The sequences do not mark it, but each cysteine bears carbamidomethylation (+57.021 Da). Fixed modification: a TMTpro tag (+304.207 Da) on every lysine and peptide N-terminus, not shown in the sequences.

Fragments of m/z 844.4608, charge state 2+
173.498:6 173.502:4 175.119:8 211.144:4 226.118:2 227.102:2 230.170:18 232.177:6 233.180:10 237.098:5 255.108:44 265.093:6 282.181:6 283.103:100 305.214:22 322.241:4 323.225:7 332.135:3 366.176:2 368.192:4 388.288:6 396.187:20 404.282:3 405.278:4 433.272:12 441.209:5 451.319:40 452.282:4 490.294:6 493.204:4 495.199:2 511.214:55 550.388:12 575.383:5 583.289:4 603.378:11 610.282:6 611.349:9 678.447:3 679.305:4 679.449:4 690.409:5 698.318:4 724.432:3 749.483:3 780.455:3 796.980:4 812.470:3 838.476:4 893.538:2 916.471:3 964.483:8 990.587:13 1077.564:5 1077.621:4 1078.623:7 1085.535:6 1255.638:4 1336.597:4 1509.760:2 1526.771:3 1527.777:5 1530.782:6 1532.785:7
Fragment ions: y1 451.319, y2 611.349, y3 724.432, y4 838.476, y6 1085.535, y8 1255.638, b1 433.272, b2 490.294, b3 603.378, b4 690.409, b6 964.483, b7 1077.564, a1 405.278, a3 575.383, cleaved tag 305.214
Candidate: QGLSCNLCK
Confidence: 0.99
Molecular formula: C58[13C]14H124N16[15N]4O21S2
Precursor error: +1.7 ppm
Explained intensity: 24%
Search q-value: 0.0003
Neutral mass: 1686.907 Da
Stretches of unproven order: none

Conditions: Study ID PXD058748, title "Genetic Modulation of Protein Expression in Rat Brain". The sample was taken from Rattus norvegicus. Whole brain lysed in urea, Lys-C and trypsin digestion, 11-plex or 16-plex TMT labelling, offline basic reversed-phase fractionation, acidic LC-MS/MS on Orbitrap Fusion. Conditions of this sample: material: whole brain. Proteins were cut into peptides with trypsin. How were the spectra acquired? On Orbitrap Fusion, using HCD.